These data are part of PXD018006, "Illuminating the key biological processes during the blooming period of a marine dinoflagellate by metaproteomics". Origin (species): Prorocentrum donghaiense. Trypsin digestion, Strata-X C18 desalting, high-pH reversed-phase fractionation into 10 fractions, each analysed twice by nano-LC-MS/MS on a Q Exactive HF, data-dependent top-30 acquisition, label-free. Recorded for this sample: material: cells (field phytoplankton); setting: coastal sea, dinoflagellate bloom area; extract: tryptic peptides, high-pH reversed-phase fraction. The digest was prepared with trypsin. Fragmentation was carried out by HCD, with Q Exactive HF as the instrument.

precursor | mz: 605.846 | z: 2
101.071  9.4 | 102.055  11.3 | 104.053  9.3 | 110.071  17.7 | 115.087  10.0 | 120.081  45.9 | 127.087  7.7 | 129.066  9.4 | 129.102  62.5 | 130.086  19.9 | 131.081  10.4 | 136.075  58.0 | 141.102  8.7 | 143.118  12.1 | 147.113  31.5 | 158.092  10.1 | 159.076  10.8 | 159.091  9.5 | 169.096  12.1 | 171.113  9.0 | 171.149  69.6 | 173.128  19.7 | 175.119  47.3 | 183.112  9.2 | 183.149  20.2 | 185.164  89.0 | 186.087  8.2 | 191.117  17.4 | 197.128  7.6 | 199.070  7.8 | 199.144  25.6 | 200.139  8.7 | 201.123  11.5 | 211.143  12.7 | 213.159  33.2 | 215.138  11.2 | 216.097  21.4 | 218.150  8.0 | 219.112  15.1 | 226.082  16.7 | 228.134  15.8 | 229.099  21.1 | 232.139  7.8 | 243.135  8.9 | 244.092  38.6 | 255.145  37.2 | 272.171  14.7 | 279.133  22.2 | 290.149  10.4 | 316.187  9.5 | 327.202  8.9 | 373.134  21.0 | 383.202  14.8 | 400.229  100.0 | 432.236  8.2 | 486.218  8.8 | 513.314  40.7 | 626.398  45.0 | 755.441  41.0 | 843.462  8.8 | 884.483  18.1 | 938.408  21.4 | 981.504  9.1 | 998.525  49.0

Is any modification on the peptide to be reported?
No, none.

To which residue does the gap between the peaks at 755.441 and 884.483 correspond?
Delta = 129.042; match: glutamate (E) (residue mass 129.043).

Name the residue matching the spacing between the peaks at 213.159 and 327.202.
That is a gap of 114.043, so it matches asparagine (N) (residue mass 114.043).

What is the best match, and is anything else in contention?
LVNEELLPAGR (high, 90%)

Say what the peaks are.
- y1, 175.12
- y2, 232.14
- y4, 400.23
- y5, 513.31
- y6, 626.40
- y7, 755.44
- y8, 884.48
- y9, 998.53
- b2, 213.16
- b3, 327.20
- y1-NH3, 158.09
- y4-NH3, 383.20
- y9-NH3, 981.50
- a2, 185.16
- int(NEE), 373.13
- int(NEEL), 486.22
- imm. E, 102.06